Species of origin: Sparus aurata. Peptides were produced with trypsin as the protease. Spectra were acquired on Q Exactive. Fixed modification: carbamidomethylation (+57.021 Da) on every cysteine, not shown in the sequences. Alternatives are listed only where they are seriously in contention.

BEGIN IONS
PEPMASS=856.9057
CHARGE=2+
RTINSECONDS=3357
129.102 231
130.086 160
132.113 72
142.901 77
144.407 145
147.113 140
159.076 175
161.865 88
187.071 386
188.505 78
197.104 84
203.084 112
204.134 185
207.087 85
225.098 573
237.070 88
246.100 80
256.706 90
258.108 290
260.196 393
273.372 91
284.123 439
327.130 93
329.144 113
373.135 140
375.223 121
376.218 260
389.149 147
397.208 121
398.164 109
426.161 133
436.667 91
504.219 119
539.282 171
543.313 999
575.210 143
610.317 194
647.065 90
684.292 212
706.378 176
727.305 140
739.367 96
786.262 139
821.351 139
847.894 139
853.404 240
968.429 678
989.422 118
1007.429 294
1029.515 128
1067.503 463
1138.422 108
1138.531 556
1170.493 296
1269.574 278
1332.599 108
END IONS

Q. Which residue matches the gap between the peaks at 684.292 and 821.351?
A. The gap comes to 137.059. The residue that fits is histidine (H), residue mass 137.059.

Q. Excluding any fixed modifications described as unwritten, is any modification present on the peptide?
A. Modifications to report: none.

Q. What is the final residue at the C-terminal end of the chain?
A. Lysine, i.e. K.

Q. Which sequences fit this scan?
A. HSSSVADHWYPADLK
Match probability: 0.99

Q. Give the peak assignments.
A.
147.113	y1+
260.196	y2+
375.223	y3+
543.313	y5+
706.378	y6+
1029.515	y8+
225.098	b2+
684.292	b7+
821.351	b8+
1007.429	b9+
504.219	b9++
1170.493	b10+
727.305	b13++
129.102	y1-H2O+
130.086	y1-NH3+
207.087	b2-H2O+
989.422	b9-H2O+
197.104	a2+
847.894	precursor-H2O++
284.123	int PAD
397.208	int PADL

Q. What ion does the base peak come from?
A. m/z 543.313 is due to y5+, that is, the last 5 residues (PADLK), charge 1+.

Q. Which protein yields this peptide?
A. glutathione transferase (gstt1a, A0A671X715), residues 116 to 130.